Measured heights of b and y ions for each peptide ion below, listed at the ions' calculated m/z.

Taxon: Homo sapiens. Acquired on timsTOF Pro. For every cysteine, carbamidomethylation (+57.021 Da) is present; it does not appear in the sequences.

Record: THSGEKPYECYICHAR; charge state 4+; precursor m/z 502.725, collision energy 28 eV
239.114[99] "b2"
246.156[24] "y2"
272.126[20] "y4++"
320.656[43] "b6++"
326.146[25] "b3"
328.668[18] "y5++"
369.182[24] "b7++"
383.167[23] "b4"
383.215[70] "y3"
410.200[24] "y6++"
450.714[29] "b8++"
490.215[29] "y7++"
512.210[35] "b5"
515.235[37] "b9++"
543.246[100] "y4"
554.737[75] "y8++"
595.251[82] "b10++"
636.268[22] "y9++"
640.305[13] "b6"
656.330[97] "y5"
676.782[18] "b11++"
684.795[21] "y10++"
733.324[37] "b12++"
737.358[5] "b7"
748.842[20] "y11++"
819.393[29] "y6"
841.874[27] "y13++"
885.390[20] "y14++"
979.424[33] "y7"
1029.464[7] "b9"
1108.466[15] "y8"
1189.494[15] "b10"
1271.530[14] "y9"

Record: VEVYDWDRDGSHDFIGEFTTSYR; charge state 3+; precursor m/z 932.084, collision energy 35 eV
229.118[52] "b2"
328.187[56] "b3"
425.214[56] "y3"
526.262[67] "y4"
589.759[39] "b9++"
606.277[46] "b5"
627.310[17] "y5"
730.315[40] "b12++"
736.844[85] "y12++"
774.378[35] "y6"
780.360[45] "y13++"
787.829[82] "b13++"
792.356[8] "b6"
808.871[55] "y14++"
861.363[81] "b14++"
907.383[33] "b7"
917.905[61] "b15++"
944.435[63] "y16++"
946.416[31] "b16++"
960.442[100] "y8"
1001.948[25] "y17++"
1010.937[49] "b17++"
1063.484[19] "b8"
1073.526[67] "y9"
1084.471[33] "b18++"
1094.988[54] "y18++"
1152.501[22] "y19++"
1185.519[40] "b20++"
1220.595[30] "y10"
1234.033[41] "y20++"
1235.533[48] "b10"
1574.651[50] "b13"

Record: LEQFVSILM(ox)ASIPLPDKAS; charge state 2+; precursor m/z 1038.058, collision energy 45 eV
305.182[23] "y3"
371.193[32] "b3"
420.209[15] "y4"
517.262[100] "y5"
518.261[36] "b4"
617.329[42] "b5"
630.346[18] "y6"
704.361[29] "b6"
727.398[92] "y7"
817.445[27] "b7"
840.483[22] "y8"
927.515[23] "y9"
930.529[8] "b8"
998.552[15] "y10"
1077.565[26] "b9"
1145.587[18] "y11"
1148.602[4] "b10"
1258.671[12] "y12"
1348.718[4] "b12"
1458.787[13] "y14"
1558.855[14] "b14"

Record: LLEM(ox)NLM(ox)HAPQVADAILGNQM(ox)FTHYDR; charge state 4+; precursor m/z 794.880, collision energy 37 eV
227.175[57] "b2"
290.146[26] "y2"
295.638[49] "y4++"
346.162[51] "y5++"
356.218[34] "b3"
453.209[100] "y3"
493.213[27] "y7++"
503.253[27] "b4"
507.741[55] "b8++"
543.260[57] "b9++"
557.243[28] "y8++"
590.268[99] "y4"
591.786[28] "b10++"
614.264[50] "y9++"
617.296[39] "b5"
642.775[64] "y10++"
655.815[53] "b11++"
691.316[71] "y5"
699.317[69] "y11++"
705.349[56] "b12++"
730.380[29] "b6"
740.868[19] "b13++"
755.859[38] "y12++"
791.378[25] "y13++"
798.381[40] "b14++"
833.900[41] "b15++"
838.384[54] "y6"
848.891[45] "y14++"
877.416[23] "b7"
884.410[35] "y15++"
933.944[21] "y16++"
975.495[30] "b18++"
985.420[28] "y7"
997.973[31] "y17++"
1014.475[14] "b8"
1046.500[51] "y18++"
1082.018[29] "y19++"
1085.512[14] "b9"
1113.478[34] "y8"
1150.547[24] "y20++"
1224.065[32] "y21++"
1227.521[23] "y9"
1284.543[31] "y10"
1397.627[33] "y11"

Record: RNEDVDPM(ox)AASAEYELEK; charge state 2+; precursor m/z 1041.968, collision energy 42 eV
389.239[57] "y3"
515.221[87] "b4"
614.289[37] "b5"
729.316[100] "b6"
881.425[47] "y7"
1044.442[72] "b9"
1354.620[28] "y12"
1402.590[28] "b13"

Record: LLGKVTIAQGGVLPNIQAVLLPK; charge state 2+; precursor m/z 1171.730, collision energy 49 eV
244.166[58] "y2"
357.250[15] "y3"
412.292[36] "b4"
470.334[53] "y4"
511.360[42] "b5"
612.408[95] "b6"
640.439[88] "y6"
725.492[99] "b7"
768.498[38] "y7"
796.529[55] "b8"
881.582[14] "y8"
924.588[40] "b9"
981.609[33] "b10"
1092.678[82] "y10"
1250.783[100] "b13"
1304.830[37] "y12"
1418.873[71] "y14"

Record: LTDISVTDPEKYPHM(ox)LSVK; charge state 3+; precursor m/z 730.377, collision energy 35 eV
330.166[53] "b3"
333.213[25] "y3"
414.226[34] "y7++"
443.250[27] "b4"
446.297[39] "y4"
495.758[31] "y8++"
559.805[53] "y9++"
593.333[25] "y5"
600.311[26] "b11++"
629.350[36] "b6"
672.853[42] "y11++"
730.366[42] "y12++"
730.369[20] "b13++"
730.392[7] "y6"
730.398[13] "b7"
780.890[22] "y13++"
827.444[20] "y7"
830.424[34] "y14++"
845.425[12] "b8"
873.940[100] "y15++"
930.482[30] "y16++"
987.996[92] "y17++"
990.508[6] "y8"
1038.520[51] "y18++"
1344.698[6] "y11"

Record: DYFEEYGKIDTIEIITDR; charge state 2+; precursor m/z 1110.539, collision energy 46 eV
290.146[74] "y2"
391.194[60] "y3"
426.166[86] "b3"
504.278[50] "y4"
555.209[57] "b4"
617.362[100] "y5"
684.251[47] "b5"
746.404[65] "y6"
847.314[11] "b6"
904.336[56] "b7"
960.536[52] "y8"
1032.431[30] "b8"
1075.563[44] "y9"
1188.647[44] "y10"
1316.742[13] "y11"

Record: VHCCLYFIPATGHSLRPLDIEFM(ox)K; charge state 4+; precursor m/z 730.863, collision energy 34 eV
237.135[23] "b2"
279.102[36] "b4++"
294.148[35] "y2"
397.165[27] "b3"
441.217[19] "y3"
557.196[50] "b4"
570.259[28] "y4"
639.350[41] "y10++"
670.280[37] "b5"
683.343[4] "y5"
751.395[15] "y12++"
779.906[26] "y13++"
798.370[10] "y6"
830.430[25] "y14++"
833.343[33] "b6"
865.948[33] "y15++"
911.454[4] "y7"
914.475[100] "y16++"
971.017[20] "y17++"
980.412[18] "b7"
1008.507[16] "y8"
1044.551[9] "y18++"
1093.496[30] "b8"
1126.083[42] "y19++"
1182.625[18] "y20++"

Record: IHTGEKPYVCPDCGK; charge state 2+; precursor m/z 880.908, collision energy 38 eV
352.198[35] "b3"
364.165[97] "y3"
538.262[95] "b5"
576.245[100] "y5"
666.357[97] "b6"
736.275[23] "y6"
1025.542[48] "b9"
1095.460[47] "y9"
1185.572[70] "b10"